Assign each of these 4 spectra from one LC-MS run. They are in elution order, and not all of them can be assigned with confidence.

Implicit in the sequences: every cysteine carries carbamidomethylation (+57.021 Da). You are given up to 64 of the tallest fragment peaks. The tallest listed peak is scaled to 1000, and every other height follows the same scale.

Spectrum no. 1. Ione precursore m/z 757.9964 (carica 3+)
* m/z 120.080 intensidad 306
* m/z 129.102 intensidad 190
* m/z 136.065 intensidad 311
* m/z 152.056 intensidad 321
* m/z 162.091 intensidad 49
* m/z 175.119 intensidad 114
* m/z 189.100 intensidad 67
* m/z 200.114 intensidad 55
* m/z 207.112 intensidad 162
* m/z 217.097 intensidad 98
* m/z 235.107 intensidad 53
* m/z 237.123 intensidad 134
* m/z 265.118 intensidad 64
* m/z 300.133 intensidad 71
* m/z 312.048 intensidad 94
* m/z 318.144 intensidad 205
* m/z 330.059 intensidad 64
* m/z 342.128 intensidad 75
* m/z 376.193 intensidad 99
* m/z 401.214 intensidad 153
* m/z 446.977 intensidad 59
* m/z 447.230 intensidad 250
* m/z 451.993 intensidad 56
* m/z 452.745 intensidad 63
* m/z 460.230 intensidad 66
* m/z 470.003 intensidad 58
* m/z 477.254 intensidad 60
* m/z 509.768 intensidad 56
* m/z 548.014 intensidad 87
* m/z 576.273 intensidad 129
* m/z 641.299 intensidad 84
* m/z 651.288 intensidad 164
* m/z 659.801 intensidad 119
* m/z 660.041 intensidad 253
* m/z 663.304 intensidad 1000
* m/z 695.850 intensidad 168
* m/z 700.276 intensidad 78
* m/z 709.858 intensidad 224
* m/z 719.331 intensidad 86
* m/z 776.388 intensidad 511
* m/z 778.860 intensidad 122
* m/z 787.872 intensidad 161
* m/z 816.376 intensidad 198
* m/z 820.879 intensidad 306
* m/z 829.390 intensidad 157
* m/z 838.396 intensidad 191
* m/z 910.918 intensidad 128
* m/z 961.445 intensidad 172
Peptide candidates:
  FSTYTS[Phospho]DKDENKLSEASGGR (95%)
Annotation: [(120.08, "Imm-F"), (175.12, "y1"), (207.11, "a2"), (217.10, "b2-H2O"), (235.11, "b2"), (237.12, "int. TY-CO"), (265.12, "int. TY"), (318.14, "b3-H2O"), (376.19, "y4"), (447.23, "y5"), (452.75, "y9++"), (509.77, "y10++"), (576.27, "y6"), (663.30, "y7"), (695.85, "y13++"), (776.39, "y8"), (787.87, "y15-H3PO4++"), (838.40, "y16-H3PO4++")]

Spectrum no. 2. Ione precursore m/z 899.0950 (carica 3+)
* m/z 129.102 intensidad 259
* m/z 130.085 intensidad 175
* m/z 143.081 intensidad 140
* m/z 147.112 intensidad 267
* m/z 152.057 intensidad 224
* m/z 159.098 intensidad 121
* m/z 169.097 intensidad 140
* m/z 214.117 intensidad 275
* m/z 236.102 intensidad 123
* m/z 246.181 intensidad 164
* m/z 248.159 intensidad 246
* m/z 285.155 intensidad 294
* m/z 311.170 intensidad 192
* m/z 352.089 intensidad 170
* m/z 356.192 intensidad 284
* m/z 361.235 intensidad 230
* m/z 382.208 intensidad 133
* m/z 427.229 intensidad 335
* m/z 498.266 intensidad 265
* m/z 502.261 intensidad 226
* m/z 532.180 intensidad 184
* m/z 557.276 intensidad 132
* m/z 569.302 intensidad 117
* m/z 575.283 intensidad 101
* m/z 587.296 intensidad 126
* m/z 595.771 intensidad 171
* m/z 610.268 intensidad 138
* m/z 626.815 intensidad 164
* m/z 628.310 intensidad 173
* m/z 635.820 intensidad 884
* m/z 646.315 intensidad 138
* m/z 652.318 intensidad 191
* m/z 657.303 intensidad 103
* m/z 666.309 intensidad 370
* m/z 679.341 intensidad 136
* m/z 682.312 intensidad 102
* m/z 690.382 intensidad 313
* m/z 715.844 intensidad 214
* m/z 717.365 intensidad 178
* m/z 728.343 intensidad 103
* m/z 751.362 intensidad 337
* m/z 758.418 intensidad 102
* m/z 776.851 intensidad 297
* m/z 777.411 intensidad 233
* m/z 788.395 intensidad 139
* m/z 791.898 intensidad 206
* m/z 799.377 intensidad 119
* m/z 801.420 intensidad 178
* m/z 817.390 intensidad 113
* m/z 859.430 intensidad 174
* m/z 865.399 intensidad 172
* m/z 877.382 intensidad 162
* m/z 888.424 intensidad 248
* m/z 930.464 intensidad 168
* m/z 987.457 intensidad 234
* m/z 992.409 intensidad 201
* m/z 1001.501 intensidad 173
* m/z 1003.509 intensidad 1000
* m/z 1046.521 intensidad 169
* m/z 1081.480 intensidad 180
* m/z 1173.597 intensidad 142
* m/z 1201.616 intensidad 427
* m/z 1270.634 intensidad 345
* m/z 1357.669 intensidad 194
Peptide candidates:
  AAAAAAAATM[Oxidation]ALAAPSS[Phospho]PTPESPTMLTK (95%)
  AAAAAAAATM[Oxidation]ALAAPS[Phospho]SPTPESPTMLTK (5%)
The site of the modification is ambiguous.
Annotation (first sequence): [(129.10, "y1-H2O"), (130.09, "y1-NH3"), (143.08, "b2"), (147.11, "y1"), (169.10, "int. AP"), (214.12, "b3"), (248.16, "y2"), (285.16, "b4"), (352.09, "int. PSS[Phospho]"), (356.19, "b5"), (427.23, "b6"), (498.27, "b7"), (502.26, "y9++"), (569.30, "b8"), (635.82, "y12-H3PO4++"), (679.34, "y13-H3PO4++"), (690.38, "y6"), (776.85, "y14++"), (777.41, "y7"), (799.38, "b10-H2O"), (817.39, "b10"), (888.42, "b11"), (1001.50, "b12"), (1003.51, "y9"), (1201.62, "y11"), (1270.63, "y12-H3PO4"), (1357.67, "y13-H3PO4")]

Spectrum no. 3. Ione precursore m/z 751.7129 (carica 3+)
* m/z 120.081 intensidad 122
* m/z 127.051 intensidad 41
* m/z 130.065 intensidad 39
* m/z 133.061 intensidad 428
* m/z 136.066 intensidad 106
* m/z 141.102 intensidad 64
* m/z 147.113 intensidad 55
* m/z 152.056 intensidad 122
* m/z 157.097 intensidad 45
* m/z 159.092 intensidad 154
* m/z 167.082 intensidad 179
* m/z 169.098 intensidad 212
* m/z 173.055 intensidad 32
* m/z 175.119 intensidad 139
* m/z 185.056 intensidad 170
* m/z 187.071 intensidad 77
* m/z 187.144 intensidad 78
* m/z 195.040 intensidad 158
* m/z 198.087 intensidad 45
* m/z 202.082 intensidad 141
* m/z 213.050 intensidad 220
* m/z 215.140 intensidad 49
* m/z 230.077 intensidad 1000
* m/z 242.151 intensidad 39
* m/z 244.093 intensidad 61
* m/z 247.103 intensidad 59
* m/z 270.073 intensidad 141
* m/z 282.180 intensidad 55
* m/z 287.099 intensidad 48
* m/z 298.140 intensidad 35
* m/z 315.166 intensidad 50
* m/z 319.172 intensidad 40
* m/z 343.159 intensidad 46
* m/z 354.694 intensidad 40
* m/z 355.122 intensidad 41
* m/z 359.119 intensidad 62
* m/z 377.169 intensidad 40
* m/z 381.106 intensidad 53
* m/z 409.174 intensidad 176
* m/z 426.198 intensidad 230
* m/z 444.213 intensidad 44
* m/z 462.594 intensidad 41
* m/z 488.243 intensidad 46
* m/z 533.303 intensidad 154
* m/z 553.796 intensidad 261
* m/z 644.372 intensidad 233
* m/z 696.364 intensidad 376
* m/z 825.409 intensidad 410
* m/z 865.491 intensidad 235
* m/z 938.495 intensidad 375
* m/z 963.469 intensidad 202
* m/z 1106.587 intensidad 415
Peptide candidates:
  ATS[Phospho]SGRLPLPSPALEYTLGSR (35%)
  AT[Phospho]SSGRLPLPSPALEYTLGSR (35%)
  ATSS[Phospho]GRLPLPSPALEYTLGSR (25%)
The site of the modification is ambiguous.
Annotation (first sequence): [(175.12, "y1"), (282.18, "int. PAL"), (319.17, "y3"), (377.17, "b7++"), (533.30, "y5"), (553.80, "y10++"), (696.36, "y6"), (825.41, "y7"), (865.49, "b9-H3PO4"), (938.50, "y8"), (963.47, "b9"), (1106.59, "y10")]

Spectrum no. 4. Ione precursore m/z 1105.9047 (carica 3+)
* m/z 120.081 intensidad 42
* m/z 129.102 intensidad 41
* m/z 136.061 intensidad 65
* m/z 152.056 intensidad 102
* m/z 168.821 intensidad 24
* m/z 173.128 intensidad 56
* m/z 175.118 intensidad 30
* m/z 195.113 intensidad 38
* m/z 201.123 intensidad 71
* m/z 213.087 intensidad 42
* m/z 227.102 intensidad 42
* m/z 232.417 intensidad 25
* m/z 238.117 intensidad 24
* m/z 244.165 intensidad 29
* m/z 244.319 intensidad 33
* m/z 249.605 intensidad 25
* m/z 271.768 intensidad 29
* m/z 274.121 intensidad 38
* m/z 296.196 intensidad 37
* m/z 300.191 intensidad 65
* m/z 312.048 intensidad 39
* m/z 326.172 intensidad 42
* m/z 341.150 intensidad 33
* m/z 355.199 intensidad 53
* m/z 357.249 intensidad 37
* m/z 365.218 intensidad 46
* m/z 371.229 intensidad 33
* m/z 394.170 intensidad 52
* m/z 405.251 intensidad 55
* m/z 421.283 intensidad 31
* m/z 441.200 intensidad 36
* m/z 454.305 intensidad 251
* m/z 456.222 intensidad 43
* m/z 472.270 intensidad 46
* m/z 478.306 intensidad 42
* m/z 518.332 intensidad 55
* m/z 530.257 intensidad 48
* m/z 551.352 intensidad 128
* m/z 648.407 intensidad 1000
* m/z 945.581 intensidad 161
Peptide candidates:
  TVVATSTPPPLINAQQASPGCIS[Phospho]PSLPPPPLK (60%)
  TVVATSTPPPLINAQQAS[Phospho]PGCISPSLPPPPLK (15%)
  TVVATST[Phospho]PPPLINAQQASPGCISPSLPPPPLK (5%)
The site of the modification is ambiguous.
Annotation (first sequence): [(129.10, "y1-H2O"), (173.13, "a2"), (195.11, "int. PP"), (201.12, "b2"), (274.12, "int. CI"), (300.19, "b3"), (357.25, "y3"), (371.23, "b4"), (405.25, "int. PPPL"), (421.28, "int. PPLI"), (454.31, "y4"), (518.33, "int. PPPLI"), (551.35, "y5"), (648.41, "y6"), (945.58, "y9")]

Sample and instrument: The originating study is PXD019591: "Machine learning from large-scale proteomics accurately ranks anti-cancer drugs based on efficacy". Taxonomy: Homo sapiens. Urea lysis, trypsin digestion, Oasis HLB desalting, TiO2 phosphopeptide enrichment; LC-MS/MS on Dionex UltiMate 3000 with Q Exactive Plus, 60 min gradient, data-dependent HCD acquisition. Experimental condition: material: cancer cell line. Protease: trypsin. Instrument of acquisition: Q Exactive Plus.